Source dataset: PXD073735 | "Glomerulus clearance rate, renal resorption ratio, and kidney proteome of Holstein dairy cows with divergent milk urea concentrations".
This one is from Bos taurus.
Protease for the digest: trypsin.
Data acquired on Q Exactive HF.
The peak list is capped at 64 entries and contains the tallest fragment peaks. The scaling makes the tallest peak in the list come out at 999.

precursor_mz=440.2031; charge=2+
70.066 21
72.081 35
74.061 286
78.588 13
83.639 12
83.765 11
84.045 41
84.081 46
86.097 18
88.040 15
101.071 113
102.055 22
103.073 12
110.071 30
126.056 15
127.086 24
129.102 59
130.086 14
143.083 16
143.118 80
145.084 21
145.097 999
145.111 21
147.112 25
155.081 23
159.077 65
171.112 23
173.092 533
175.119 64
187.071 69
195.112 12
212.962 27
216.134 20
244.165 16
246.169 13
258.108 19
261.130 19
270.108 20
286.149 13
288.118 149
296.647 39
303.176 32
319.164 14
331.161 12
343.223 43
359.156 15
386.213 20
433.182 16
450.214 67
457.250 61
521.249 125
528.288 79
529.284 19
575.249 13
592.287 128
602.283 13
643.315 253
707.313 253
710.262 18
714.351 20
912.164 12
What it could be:
1. TADAAM(+15.99)QR [99%]
Modifications: oxidation on M6; Calculated mass: 878.3916 Da; Species: Bos taurus; Measured neutral mass: 878.392 Da; Stretches of unproven order: T1-A2
Peaks accounted for:
y1 175.119
y2 303.176
y3 450.214
y4 521.249
y4^2+ 261.130
y5 592.287
y5^2+ 296.647
y6 707.313
b2 173.092
b3 288.118
b4 359.156
y2-NH3 286.149
y3-CH4SO 386.213
y3-NH3 433.182
y4-CH4SO 457.250
y5-CH4SO 528.288
y6-CH4SO 643.315
y7-CH4SO 714.351
b2-H2O 155.081
b3-H2O 270.108
a1 74.061
a2 145.097
a4 331.161
AA internal 143.083
AD-CO internal 159.077
AD internal 187.071
ADA internal 258.108
Imm-Q-NH3 84.045
Imm-D 88.040
Imm-Q 101.071